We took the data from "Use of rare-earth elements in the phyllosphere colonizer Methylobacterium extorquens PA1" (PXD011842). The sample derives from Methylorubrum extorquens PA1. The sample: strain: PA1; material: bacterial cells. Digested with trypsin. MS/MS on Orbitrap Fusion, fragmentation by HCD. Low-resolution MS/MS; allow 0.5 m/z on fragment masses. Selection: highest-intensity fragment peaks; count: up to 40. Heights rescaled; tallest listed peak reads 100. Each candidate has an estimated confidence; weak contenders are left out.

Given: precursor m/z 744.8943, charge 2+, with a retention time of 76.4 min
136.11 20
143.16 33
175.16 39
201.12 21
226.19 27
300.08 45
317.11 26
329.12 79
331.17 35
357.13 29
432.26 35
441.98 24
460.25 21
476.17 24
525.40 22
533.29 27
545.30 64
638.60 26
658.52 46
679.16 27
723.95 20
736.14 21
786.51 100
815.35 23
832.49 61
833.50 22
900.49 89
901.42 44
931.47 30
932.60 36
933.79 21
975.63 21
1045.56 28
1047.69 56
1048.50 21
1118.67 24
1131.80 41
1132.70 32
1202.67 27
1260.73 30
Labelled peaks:
175.16: y1
317.11: y3
432.26: y4
545.30: y5
658.52: y6
786.51: y8
900.49: y9
1047.69: y10
1118.67: y11
143.16: b2
441.98: y9-H2O^2
736.14: p-H2O^2
901.42: y9 M+1
1048.50: y10 M+1
First choice: AAIDAFNGAILDAAR
Reliability: 99%
Modified residues: none | Elemental formula: C65H105N19O21 | Theoretical neutral mass: 1487.7732 Da | Mass error: +0.5 ppm | Matched intensity: 44% | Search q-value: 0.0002 | Neutral mass: 1487.774 Da